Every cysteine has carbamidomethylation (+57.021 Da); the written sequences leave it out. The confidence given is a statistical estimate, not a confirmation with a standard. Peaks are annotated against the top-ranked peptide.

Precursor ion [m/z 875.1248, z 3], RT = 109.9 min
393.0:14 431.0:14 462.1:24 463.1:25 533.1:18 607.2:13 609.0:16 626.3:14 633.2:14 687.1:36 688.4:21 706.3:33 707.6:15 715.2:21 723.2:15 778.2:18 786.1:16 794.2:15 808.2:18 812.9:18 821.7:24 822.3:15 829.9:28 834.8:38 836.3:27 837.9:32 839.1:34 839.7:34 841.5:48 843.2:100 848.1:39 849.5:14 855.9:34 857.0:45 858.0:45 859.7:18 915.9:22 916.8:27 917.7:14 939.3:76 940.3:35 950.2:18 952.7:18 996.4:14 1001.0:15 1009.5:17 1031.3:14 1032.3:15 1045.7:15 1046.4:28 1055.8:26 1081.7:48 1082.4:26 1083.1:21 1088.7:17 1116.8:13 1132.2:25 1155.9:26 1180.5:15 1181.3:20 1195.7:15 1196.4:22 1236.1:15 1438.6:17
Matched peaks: 462.1 is y4 | 533.1 is y5 | 939.3 is y8 | 1180.5 is y10 | 626.3 is y11(2+) | 821.7 is y14(2+) | 1155.9 is y20(2+) | 687.1 is b12(2+) | 843.2 is b15(2+) | 916.8 is b16(2+) | 996.4 is b17(2+) | 1046.4 is b18(2+) | 1081.7 is b19(2+) | 1195.7 is b21(2+) | 940.3 is y8+i
Match: VTLPLTVEEYQVAQLFCVAEVSK, probability 90%
Mods: only the fixed ones
Precursor mass error: -3.4 ppm
Intensity explained: 32%
Cleavages seen: 10 of 22
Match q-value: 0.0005
Measured neutral mass: 2622.353 Da

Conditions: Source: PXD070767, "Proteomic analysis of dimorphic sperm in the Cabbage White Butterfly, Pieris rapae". Species: Pieris rapae rapae. The protein sample was treated with trypsin for digestion. The mass spectrometer used was Orbitrap Fusion Lumos, with CID as the fragmentation method. Fragment masses are of low resolution, good to about 0.5 m/z.